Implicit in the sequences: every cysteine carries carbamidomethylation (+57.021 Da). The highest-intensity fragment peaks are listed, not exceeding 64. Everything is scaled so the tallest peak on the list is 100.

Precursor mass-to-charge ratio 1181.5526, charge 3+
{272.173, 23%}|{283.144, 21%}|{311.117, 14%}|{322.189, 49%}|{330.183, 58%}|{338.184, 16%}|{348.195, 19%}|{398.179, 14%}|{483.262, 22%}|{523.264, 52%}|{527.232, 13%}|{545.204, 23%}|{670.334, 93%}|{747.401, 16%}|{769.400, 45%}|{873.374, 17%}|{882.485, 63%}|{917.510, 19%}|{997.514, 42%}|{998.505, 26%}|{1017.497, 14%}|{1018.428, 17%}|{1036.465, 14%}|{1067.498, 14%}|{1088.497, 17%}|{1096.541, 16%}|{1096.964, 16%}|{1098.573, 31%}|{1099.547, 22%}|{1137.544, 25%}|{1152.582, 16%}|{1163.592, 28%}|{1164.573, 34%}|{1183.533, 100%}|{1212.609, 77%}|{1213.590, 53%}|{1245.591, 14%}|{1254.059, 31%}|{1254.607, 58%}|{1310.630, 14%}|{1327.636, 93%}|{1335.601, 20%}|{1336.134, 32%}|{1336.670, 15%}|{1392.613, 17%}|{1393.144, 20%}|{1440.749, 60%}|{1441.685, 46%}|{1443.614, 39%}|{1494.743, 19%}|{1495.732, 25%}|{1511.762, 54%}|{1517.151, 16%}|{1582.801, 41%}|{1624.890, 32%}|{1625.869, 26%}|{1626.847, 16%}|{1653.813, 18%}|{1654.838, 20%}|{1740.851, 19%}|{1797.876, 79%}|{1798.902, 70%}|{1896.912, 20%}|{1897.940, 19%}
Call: ISFYM(ox)TNYGEEGTHVGSAAALDNTDLVFGQYR, probability 99%
Mods: oxidation on M5 | Elemental formula: C156H228N40O53S | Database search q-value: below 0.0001 | Organism: Homo sapiens | Observed mass: 3541.636 Da
Assignments: 338.184: y2 | 523.264: y4 | 670.334: y5 | 769.400: y6 | 882.485: y7 | 997.514: y8 | 1098.573: y9 | 1212.609: y10 | 1327.636: y11 | 1511.762: y13 | 1582.801: y14 | 1653.813: y15 | 1740.851: y16 | 1797.876: y17 | 1896.912: y18 | 1017.497: y19^2 | 1096.541: y21^2 | 1335.601: y25^2 | 348.195: b3 | 873.374: b7 | 1036.465: b8 | 1494.743: y13-17 | 1245.591: y24-17^2 | 330.183: b3-18 | 1018.428: b8-18

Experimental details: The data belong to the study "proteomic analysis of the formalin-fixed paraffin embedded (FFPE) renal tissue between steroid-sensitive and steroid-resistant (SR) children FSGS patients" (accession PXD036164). Species of origin: Homo sapiens. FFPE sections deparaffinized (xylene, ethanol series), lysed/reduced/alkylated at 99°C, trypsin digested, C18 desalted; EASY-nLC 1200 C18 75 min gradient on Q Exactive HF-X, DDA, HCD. Sample conditions: material: kidney biopsy, formalin-fixed paraffin-embedded; clinical group: focal segmental glomerulosclerosis (children). Proteolysis was carried out with trypsin. Fragmentation was done with HCD.